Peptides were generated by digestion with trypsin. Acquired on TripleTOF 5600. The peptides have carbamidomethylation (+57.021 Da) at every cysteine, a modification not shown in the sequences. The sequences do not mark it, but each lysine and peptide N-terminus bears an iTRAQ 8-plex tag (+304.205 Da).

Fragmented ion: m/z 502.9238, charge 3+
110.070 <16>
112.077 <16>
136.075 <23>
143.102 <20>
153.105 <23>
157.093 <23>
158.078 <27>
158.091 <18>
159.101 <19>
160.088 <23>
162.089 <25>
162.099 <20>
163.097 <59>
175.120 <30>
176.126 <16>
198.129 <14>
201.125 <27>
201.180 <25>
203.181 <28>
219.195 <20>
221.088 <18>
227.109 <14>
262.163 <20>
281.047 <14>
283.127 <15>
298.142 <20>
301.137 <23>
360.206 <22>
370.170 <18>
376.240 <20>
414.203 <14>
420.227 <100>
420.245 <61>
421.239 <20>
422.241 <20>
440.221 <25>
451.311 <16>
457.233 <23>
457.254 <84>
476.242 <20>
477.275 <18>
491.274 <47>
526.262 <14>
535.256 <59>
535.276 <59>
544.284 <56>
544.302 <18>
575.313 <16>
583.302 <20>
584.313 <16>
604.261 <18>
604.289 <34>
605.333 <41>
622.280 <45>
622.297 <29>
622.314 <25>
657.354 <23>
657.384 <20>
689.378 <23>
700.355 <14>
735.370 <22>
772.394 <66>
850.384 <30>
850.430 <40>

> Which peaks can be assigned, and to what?
175.12 -> y1 +R, 360.21 -> y3 +QG, 457.25 -> y4 +P, 544.28 -> y5 +S, 772.39 -> y7 +DL, 420.25 -> b1 +D, 535.28 -> b2 +D, 622.30 -> b3 +S, 735.37 -> b4 +L, 158.09 -> y1-NH3, 440.22 -> y4-NH3, 604.29 -> b3-H2O

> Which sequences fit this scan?
1. DDSLDLSPQGR (prob. 0.99)